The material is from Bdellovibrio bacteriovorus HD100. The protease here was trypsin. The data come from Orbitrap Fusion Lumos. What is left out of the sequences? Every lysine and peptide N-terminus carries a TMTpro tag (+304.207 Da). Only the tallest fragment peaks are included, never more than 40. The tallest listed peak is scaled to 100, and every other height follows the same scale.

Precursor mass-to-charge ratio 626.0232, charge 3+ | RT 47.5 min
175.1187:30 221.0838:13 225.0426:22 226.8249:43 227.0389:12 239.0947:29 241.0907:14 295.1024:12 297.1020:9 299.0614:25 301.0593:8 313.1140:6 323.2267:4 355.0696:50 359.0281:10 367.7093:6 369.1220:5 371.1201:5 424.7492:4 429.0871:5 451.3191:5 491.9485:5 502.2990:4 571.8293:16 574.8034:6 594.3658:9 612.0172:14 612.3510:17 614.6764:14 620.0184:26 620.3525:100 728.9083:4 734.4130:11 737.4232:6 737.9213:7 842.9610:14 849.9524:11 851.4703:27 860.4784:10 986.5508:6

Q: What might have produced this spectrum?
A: TRGDREEIIVIDR
ID confidence: very strong, 99%

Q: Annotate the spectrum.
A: 175.1187 -> y1; 367.7093 -> b4 2+; 502.2990 -> y4; 571.8293 -> y9 2+; 574.8034 -> b7 2+; 620.0184 -> prec-H2O 3+; 620.3525 -> prec-NH3 3+; 728.9083 -> b10-NH3 2+; 734.4130 -> b4; 737.4232 -> b10 2+; 737.9213 -> b10 2+ isotope; 842.9610 -> b12-NH3 2+; 851.4703 -> b12 2+; 986.5508 -> y8

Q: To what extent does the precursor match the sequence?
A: Since the calculated m/z is 626.0239, the error works out to -1.1 ppm.